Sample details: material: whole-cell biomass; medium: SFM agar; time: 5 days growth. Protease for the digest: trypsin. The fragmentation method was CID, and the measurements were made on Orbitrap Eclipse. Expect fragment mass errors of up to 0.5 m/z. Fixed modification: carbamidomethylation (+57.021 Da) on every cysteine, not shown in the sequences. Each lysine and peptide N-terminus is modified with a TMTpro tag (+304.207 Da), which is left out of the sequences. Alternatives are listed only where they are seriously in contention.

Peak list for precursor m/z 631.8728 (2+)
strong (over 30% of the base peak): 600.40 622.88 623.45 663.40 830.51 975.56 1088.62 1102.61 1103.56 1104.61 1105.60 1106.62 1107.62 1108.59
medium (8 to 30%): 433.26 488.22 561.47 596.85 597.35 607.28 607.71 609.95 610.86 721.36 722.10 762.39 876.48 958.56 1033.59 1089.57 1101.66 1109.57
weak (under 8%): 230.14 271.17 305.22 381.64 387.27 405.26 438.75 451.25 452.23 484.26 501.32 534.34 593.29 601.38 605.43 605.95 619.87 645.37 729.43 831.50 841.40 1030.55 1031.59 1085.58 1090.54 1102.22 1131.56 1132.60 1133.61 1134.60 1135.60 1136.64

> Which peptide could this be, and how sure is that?
QTEVNVIR, 0.99

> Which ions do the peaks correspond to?
y2-NH3 at 271.17, y3 at 387.27, a1 at 405.26, b1 at 433.26, y4-NH3 at 484.26, y4 at 501.32, b2 at 534.34, y5 at 600.40, y5 isotope at 601.38, p-H2O++ at 622.88, b3-H2O at 645.37, b3 at 663.40, y6 at 729.43, b4 at 762.39, y7 at 830.51, y7 isotope at 831.50, b5 at 876.48, b6-NH3 at 958.56, b6 at 975.56, b7 at 1088.62, b7 isotope at 1089.57

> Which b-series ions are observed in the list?
b1, b2, b3, b4, b5, b6 and b7.

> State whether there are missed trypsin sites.
No.

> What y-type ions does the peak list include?
y3, y4, y5, y6 and y7.

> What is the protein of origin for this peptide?
Vitamin B12 ABC transporter, B12-binding component BtuF (KY5_3634, A0A291QAK3), residues 200 to 207.